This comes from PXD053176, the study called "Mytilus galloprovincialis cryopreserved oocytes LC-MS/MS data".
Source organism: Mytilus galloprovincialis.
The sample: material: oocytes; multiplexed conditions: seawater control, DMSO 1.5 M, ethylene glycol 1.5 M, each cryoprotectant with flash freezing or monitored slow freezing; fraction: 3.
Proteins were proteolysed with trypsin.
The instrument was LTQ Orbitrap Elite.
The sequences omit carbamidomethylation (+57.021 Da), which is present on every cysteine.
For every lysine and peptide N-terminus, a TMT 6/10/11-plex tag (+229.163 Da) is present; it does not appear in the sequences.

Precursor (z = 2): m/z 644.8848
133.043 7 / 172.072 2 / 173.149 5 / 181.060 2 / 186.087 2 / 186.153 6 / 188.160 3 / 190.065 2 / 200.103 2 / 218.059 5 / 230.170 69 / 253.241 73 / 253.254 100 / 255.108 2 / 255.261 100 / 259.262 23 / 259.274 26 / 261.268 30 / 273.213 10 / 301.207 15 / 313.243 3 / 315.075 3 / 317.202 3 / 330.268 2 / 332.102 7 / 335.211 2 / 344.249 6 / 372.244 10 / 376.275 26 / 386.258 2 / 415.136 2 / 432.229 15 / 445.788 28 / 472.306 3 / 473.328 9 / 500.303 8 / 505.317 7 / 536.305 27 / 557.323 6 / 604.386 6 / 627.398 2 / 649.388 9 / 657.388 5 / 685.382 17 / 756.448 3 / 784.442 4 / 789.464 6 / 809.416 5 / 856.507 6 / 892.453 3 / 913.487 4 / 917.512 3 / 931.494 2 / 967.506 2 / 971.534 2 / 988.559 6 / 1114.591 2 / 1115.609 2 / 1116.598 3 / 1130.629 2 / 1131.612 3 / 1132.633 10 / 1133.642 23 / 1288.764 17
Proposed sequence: AAQGQVEK
Assignment confidence: near certain, 99%
Modified residues: only the fixed ones
Formula: C50[13C]8H99N13[15N]2O17
Monoisotopic mass: 1287.7552 Da
Mass error: -0.2 ppm
Intensity explained: 28%
Species: Mytilus galloprovincialis
Precursor neutral mass: 1287.755 Da
Order not shown by the fragments: none
Annotation: 376.275 -> y1, 505.317 -> y2, 604.386 -> y3, 789.464 -> y5, 988.559 -> y7, 301.207 -> b1, 372.244 -> b2, 500.303 -> b3, 557.323 -> b4, 685.382 -> b5, 784.442 -> b6, 913.487 -> b7, 971.534 -> y7-NH3, 273.213 -> a1, 344.249 -> a2, 472.306 -> a3, 657.388 -> a5, 1288.764 -> precursor, 230.170 -> cleaved tag